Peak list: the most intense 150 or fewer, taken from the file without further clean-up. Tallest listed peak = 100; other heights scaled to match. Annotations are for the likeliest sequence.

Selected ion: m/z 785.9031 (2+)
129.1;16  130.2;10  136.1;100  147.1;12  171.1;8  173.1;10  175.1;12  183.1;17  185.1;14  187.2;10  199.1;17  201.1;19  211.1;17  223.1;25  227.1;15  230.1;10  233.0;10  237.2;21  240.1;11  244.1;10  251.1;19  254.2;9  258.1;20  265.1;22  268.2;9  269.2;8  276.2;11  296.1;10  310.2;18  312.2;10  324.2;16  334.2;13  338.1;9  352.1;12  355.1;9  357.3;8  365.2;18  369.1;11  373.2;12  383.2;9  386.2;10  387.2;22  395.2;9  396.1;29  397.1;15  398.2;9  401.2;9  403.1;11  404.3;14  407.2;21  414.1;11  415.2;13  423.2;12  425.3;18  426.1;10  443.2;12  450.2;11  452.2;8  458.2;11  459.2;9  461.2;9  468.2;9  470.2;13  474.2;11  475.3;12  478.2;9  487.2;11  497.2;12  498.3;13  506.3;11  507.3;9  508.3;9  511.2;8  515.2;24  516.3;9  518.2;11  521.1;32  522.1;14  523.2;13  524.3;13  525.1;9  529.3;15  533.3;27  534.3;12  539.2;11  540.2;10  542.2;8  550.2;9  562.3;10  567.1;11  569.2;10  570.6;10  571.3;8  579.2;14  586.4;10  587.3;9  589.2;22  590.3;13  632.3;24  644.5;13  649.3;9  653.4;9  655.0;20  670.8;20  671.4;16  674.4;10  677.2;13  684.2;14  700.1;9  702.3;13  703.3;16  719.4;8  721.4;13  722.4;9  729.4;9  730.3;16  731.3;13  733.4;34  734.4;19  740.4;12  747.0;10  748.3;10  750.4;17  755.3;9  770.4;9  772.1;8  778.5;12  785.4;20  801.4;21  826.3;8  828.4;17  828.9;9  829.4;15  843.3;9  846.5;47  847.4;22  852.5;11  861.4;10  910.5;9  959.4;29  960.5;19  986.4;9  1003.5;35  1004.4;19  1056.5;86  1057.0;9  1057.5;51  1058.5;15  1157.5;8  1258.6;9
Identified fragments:
- 147.1: y1
- 276.2: y2
- 404.3: y3
- 533.3: y4
- 632.3: y5
- 733.4: y6
- 846.5: y7
- 1056.5: y9
- 1157.5: y10
- 251.1: b2
- 414.1: b3
- 515.2: b4
- 129.1: y1-H2O
- 387.2: y3-NH3
- 233.0: b2-H2O
- 396.1: b3-H2O
- 497.2: b4-H2O
- 223.1: a2
- 386.2: a3 or y3-H2O
- 516.3: b4 isotope
- 534.3: y4 isotope
- 734.4: y6 isotope
- 847.4: y7 isotope
Peptide: YSYTPLLTVEQEK (very strong, 99%)
Molecular formula: C72H111N15O24
Share of listed intensity explained: 23%
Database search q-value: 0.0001
Source protein: Glycogen debranching enzyme, putative (Tery_2589, Q111N8)
Residues: 577-589
Protein's organism: Trichodesmium erythraeum
Order taken from the database: Y1-S2, P5-L6

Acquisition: Organism: Trichodesmium erythraeum IMS101. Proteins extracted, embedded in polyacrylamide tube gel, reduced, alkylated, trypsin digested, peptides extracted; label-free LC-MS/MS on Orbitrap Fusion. Sample conditions: strain: IMS101. Digestion: trypsin. Spectra from Orbitrap Fusion. Low-resolution MS/MS; allow 0.5 m/z on fragment masses.